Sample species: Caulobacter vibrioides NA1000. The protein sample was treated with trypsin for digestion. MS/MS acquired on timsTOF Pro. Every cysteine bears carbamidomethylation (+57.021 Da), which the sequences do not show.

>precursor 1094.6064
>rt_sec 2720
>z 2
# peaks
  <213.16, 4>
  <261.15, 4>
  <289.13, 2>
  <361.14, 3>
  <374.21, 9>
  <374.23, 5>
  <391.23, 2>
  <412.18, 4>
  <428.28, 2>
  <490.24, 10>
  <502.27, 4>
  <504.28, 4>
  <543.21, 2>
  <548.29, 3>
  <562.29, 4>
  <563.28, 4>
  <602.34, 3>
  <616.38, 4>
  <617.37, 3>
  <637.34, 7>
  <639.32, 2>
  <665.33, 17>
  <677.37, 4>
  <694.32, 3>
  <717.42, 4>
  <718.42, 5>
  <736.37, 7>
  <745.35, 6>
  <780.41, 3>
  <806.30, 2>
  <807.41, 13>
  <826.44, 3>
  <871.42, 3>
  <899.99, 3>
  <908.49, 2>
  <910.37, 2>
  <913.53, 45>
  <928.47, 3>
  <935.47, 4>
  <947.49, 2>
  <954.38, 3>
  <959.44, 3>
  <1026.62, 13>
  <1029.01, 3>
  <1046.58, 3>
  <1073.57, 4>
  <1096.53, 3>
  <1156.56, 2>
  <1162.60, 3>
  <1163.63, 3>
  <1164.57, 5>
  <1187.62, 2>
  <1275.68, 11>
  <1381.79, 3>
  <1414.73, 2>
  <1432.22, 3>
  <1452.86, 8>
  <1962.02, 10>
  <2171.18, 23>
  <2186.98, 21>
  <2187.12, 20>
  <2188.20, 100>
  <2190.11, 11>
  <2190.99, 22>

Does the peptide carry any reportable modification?
Yep: oxidation on M3.

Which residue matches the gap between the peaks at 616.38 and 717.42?
Difference 101.04, in line with threonine (T) (residue mass 101.05).

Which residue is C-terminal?
Lysine [K].

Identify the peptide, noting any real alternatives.
- LIM(+15.99)QYAAQNLIPVTLELGGK	99%

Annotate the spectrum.
y3 = 261.15, b3 = 374.21, b4 = 502.27, y6 = 616.38, a5 = 637.34, b5 = 665.33, y7 = 717.42, y14-NH3²⁺ = 718.42, b6 = 736.37, b7 = 807.41, y9 = 913.53, b8 = 935.47, y10 = 1026.62, b10 = 1162.60, b11 = 1275.68, y13 = 1381.79, y14 = 1452.86, y18 = 1962.02, parent = 2188.20

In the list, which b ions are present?
b3, b4, b5, b6, b7, b8, b10 and b11.